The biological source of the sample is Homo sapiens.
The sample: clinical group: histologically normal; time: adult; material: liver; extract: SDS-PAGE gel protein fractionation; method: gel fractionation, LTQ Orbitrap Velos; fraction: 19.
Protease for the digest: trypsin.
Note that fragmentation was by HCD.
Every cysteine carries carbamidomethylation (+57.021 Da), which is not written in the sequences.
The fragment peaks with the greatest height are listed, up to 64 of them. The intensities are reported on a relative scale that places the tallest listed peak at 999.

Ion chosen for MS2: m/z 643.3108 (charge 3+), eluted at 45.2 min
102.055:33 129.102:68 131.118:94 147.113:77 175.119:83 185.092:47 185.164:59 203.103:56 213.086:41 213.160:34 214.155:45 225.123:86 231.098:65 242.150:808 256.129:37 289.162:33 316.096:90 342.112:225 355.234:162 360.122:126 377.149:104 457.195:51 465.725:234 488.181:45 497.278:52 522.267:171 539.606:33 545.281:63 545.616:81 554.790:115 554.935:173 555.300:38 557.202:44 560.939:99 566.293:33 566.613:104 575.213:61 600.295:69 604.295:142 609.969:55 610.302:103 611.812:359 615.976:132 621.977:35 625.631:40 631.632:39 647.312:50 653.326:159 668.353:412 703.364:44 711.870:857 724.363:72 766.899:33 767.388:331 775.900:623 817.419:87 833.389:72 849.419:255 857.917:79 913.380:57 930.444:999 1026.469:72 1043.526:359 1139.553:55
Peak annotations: y1 = 175.12, y4 = 566.29, y5 = 653.33, y6 = 724.36, y8^2 = 497.28, y9^2 = 554.79, y10^2 = 611.81, y11^2 = 668.35, y12^2 = 711.87, y13^2 = 775.90, y14^2 = 849.42, y14^3 = 566.61, y15^3 = 600.30, b2 = 231.10, y12-NH3^2 = 703.36, y13-H2O^2 = 766.90, y13-NH3^2 = 767.39, y14-CH4SO^2 = 817.42, b2-H2O = 213.09, b3-H2O = 360.12, b4-H2O = 488.18, b5-H2O = 575.21, a1 = 102.06, a2 = 203.10, precursor-CH4SO^3 = 621.98, int TM(+15.99)Q = 377.15
Match: ETM(+15.99)QSLNDRLASYLDR - almost certain, 99%
Calculated monoisotopic mass: 1926.9105 Da | Precursor error: +0.0 ppm | Matched intensity: 45% | Protein: Keratin, type I cytoskeletal 18 (KRT18, P05783) | Taxon: Homo sapiens | Neutral mass: 1926.911 Da | Stretches of unproven order: R9-L10, Y13-D15